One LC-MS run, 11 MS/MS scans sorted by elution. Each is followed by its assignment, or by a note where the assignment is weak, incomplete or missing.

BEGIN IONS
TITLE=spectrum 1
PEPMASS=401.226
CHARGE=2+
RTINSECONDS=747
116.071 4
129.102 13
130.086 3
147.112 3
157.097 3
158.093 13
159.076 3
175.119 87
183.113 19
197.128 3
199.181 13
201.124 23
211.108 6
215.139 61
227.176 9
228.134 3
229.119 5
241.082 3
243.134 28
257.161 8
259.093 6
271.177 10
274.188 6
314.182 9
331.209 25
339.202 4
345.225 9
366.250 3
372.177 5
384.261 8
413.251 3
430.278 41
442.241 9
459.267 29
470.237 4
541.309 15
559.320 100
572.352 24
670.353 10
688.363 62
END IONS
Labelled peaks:
ion	m/z
y(1)	175.119
y(2)	274.188
y(3)	331.209
y(4)	430.278
y(5)	559.320
y(6)	688.363
b(2)	243.134
b(3)	372.177
y(1)-17	158.093
y(2)-17	257.161
y(3)-17	314.182
y(4)-17	413.251
y(5)-18	541.309
y(6)-18	670.353
a(2)	215.139
int. VG-28	129.102
int. VG	157.097
int. EV-28	201.124
int. EV-18	211.108
int. EV	229.119
int. EE-18	241.082
int. EE	259.093
Best candidate: LEEVGVR [99%]

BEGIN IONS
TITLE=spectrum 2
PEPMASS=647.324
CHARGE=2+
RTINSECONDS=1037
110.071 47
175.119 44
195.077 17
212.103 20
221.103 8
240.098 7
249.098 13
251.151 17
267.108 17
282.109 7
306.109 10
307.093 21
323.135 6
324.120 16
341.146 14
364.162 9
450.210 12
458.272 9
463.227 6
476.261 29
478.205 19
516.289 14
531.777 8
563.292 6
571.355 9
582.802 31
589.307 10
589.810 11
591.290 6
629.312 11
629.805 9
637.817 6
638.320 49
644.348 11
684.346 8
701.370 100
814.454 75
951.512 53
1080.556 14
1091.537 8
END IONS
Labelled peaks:
ion	m/z
y(1)	175.119
y(4)	458.272
y(5)	571.355
y(10)-17^2	563.292
parent-18^2	638.320
Best candidate: EQSVQEIPVSR with a sodium ion in place of a proton (+21.982 Da) (unlocalised) [30%]; alternatively TSHRRSYSGSR [25%]
The fragments do not clearly separate these candidates.

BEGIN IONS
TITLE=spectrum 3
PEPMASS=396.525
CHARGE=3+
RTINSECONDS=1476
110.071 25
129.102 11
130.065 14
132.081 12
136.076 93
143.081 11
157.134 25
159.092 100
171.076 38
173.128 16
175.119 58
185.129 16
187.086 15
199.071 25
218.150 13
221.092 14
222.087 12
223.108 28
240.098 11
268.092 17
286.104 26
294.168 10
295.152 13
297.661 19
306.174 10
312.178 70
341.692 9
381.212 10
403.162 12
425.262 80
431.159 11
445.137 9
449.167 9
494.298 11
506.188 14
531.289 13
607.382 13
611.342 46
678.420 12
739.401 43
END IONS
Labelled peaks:
ion	m/z
y(1)	175.119
y(2)	312.178
y(3)	425.262
y(4)	611.342
y(4)^2	306.174
y(5)^2	341.692
y(6)	739.401
b(2)	199.071
b(3)	286.104
b(4)	449.167
b(5)	506.188
y(2)-18	294.168
y(2)-17	295.152
y(4)-17^2	297.661
b(3)-18	268.092
b(4)-18	431.159
a(2)	171.076
int. YG	221.092
immonium H	110.071
immonium Y	136.076
immonium W	159.092
Best candidate: (+26)-DGSYGAWLHR [85%]

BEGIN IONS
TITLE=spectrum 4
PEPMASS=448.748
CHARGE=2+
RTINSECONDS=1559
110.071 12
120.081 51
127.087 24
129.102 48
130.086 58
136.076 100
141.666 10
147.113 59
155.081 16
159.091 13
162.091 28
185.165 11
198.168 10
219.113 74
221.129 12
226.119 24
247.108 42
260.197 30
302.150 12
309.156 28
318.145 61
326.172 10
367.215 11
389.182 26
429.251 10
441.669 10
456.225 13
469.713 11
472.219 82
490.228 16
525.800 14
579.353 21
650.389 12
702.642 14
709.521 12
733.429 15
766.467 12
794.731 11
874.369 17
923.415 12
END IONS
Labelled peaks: no ion series assigned
Best candidate: no reliable match

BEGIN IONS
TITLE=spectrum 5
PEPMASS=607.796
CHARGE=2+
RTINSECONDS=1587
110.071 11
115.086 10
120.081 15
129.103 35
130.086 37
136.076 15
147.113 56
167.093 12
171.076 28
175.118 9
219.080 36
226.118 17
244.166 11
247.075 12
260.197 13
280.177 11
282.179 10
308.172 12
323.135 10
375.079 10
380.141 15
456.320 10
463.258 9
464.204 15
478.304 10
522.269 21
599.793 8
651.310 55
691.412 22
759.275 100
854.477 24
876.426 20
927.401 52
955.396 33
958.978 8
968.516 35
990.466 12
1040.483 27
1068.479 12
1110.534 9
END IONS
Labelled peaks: no ion series assigned
Best candidate: no confident match

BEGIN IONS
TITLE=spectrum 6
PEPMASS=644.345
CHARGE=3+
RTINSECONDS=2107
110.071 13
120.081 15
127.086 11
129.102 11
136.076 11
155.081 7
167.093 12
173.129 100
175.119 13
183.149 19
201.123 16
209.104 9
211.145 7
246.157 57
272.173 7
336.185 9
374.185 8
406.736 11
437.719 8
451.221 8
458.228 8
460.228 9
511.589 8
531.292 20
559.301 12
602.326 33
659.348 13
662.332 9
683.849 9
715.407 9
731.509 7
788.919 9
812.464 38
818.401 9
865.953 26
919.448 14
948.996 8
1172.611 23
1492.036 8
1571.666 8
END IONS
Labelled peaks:
ion	m/z
y(1)	175.119
y(2)	246.157
y(5)	531.292
y(6)	602.326
y(7)	715.407
y(8)	812.464
y(8)^2	406.736
y(12)	1172.611
y(13)^2	683.849
y(15)^2	788.919
y(17)^2	865.953
b(2)	201.123
a(2)	173.129
int. PG-28	127.086
int. PG	155.081
int. LP-28	183.149
int. LP	211.145
int. PGPIH(cam)	559.301
immonium H	110.071
Best candidate: SLPGPIH(cam)GMATPLAGIDAR [70%]

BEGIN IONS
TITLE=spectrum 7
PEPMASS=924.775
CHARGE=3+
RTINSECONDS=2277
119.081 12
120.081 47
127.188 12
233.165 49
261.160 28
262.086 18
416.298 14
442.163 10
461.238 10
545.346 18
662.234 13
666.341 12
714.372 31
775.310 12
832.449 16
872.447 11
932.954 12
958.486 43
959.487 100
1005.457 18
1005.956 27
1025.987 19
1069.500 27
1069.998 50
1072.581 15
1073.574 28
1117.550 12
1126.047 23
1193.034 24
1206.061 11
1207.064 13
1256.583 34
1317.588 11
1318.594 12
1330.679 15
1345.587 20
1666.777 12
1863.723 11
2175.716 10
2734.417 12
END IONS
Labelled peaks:
ion	m/z
y(3)	416.298
y(4)	545.346
y(7)	832.449
y(11)	1330.679
y(12)^2	714.372
y(17)^2	1025.987
y(18)^2	1069.500
y(19)^2	1126.047
y(20)^2	1206.061
y(21)^2	1256.583
b(2)	261.160
b(11)	1345.587
a(2)	233.165
a(11)	1317.588
int. TC(cam)	262.086
immonium F	120.081
y(18)^2+i	1069.998
a(11)+i	1318.594
Best candidate: FITC(cam)ISGEWTQPPQC(cam)IATDELRK and a sodium ion in place of a proton (+21.982 Da), position not fixed by the fragments [40%]

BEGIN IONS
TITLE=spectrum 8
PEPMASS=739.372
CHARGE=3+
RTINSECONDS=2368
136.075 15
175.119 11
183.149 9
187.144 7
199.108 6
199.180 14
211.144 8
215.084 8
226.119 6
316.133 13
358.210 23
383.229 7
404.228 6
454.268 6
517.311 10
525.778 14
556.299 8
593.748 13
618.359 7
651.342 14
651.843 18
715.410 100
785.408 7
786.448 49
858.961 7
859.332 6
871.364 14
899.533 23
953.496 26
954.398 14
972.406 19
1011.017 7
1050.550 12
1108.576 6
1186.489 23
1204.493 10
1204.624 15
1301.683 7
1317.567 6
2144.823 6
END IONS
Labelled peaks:
ion	m/z
y(1)	175.119
y(4)	404.228
y(5)	517.311
y(6)	618.359
y(7)	715.410
y(7)^2	358.210
y(8)	786.448
y(9)	899.533
b(2)	211.144
b(8)	871.364
b(9)	972.406
b(11)	1204.493
b(12)	1317.567
b(9)-18	954.398
b(11)-18	1186.489
a(2)	183.149
int. PT	199.108
int. LAPT	383.229
int. PTLAA	454.268
Best candidate: LPQ(deam)GC(cam)GEQTMTLLAPTLAASR [55%]; alternatively LPQGC(cam)GEQ(deam)TMTLLAPTLAASR [40%]
Positional isomers that this scan does not fully resolve.

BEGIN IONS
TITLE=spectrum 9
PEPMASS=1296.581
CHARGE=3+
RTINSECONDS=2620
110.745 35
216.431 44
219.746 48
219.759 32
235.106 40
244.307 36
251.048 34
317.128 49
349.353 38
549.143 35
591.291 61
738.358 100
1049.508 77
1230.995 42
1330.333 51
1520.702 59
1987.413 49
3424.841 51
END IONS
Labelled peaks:
ion	m/z
y(5)	591.291
y(6)	738.358
y(9)	1049.508
y(13)	1520.702
b(3)	317.128
Best candidate: VC(cam)GLC(cam)GNFDGVQNNDLTSSSLQVEENPVDFGNSWK at M+1 [55%]

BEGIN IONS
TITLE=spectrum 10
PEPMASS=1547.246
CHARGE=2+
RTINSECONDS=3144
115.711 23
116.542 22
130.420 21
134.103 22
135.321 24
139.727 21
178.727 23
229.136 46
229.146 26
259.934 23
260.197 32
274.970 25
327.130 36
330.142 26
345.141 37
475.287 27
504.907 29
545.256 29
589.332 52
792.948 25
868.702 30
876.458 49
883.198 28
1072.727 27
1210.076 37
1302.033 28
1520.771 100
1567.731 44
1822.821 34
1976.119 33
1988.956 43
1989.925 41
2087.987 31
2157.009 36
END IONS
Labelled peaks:
ion	m/z
y(2)	260.197
y(5)	475.287
y(6)	589.332
y(8)	876.458
y(14)	1520.771
y(18)	1988.956
y(19)	2087.987
b(4)-18	345.141
b(6)-18	545.256
int. NSGA	330.142
Best candidate: SSSTVTLGC(cam)LVSSYMPEPVTVTWNSGALK plus a sodium ion in place of a proton (+21.982 Da), site not determined [40%]

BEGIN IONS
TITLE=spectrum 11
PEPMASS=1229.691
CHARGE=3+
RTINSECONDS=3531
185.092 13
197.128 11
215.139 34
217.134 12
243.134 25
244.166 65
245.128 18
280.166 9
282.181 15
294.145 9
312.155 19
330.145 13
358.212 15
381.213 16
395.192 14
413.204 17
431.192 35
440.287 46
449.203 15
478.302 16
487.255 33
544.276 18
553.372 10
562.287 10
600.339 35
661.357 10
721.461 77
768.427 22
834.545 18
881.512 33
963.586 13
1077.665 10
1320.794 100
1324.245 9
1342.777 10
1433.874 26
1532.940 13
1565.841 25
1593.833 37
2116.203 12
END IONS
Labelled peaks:
ion	m/z
y(2)	244.166
y(4)	440.287
y(5)	553.372
y(7)	721.461
y(8)	834.545
y(9)	963.586
y(12)	1320.794
y(13)	1433.874
y(14)	1532.940
b(16)	1593.833
a(16)	1565.841
int. PS	185.092
int. VP	197.128
int. IT	215.139
int. PF-28	217.134
int. LE	243.134
int. PF	245.128
int. LPA	282.181
int. LPF	358.212
int. PSYT	449.203
int. PALPV	478.302
int. PFLE	487.255
int. PSYTL	562.287
int. PFLEL	600.339
int. PSYTLV	661.357
Best candidate: EISTPSITVLGSSISVPSYTLVLPFLELPALPVPK and a sodium ion in place of a proton (+21.982 Da), position not fixed by the fragments [40%]

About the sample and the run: The proteins underwent trypsin digestion. The mass spectrometer used for acquisition was Q Exactive.